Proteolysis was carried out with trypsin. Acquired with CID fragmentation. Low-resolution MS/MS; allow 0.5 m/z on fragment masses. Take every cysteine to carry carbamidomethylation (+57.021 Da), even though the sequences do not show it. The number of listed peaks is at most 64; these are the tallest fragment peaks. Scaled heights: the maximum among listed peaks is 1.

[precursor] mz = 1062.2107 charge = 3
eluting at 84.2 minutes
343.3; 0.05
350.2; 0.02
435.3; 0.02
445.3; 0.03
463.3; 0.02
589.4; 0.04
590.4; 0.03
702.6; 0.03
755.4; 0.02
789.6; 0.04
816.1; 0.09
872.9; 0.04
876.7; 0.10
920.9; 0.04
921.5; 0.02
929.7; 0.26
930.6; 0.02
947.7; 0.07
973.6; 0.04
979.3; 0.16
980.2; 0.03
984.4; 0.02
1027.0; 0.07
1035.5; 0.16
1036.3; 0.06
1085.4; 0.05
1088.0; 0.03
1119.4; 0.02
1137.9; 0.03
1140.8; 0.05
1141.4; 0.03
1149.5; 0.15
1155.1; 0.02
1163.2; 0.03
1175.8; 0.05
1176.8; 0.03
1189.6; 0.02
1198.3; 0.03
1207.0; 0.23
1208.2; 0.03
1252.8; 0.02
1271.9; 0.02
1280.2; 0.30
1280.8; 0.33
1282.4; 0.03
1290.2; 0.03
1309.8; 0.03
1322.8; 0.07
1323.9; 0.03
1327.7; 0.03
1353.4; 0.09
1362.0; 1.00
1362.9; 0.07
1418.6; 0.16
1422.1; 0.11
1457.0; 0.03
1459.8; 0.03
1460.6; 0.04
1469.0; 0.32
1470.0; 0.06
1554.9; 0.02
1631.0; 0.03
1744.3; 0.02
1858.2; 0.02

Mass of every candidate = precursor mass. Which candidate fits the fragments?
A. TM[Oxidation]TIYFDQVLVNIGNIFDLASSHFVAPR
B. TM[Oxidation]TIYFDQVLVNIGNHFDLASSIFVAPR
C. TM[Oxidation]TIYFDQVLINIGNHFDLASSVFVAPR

B fits best.

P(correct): 0.99
Assignments:
343.3 → y3
589.4 → y5
702.6 → y6
789.6 → y7
876.7 → y8
947.7 → y9
1175.8 → y11
1322.8 → y12
1459.8 → y13
1631.0 → y15
816.1 → y15²⁺
1858.2 → y17
929.7 → y17²⁺
979.3 → y18²⁺
1035.5 → y19²⁺
1085.4 → y20²⁺
1149.5 → y21²⁺
1207.0 → y22²⁺
1280.2 → y23²⁺
1362.0 → y24²⁺
1418.6 → y25²⁺
1469.0 → y26²⁺
350.2 → b3
463.3 → b4
1327.7 → b11
1554.9 → b13
1155.1 → b20²⁺
1422.1 → b25²⁺
445.3 → b4-H2O
755.4 → b6-H2O
1309.8 → b11-H2O
435.3 → a4
1176.8 → y11 M+1
1323.9 → y12 M+1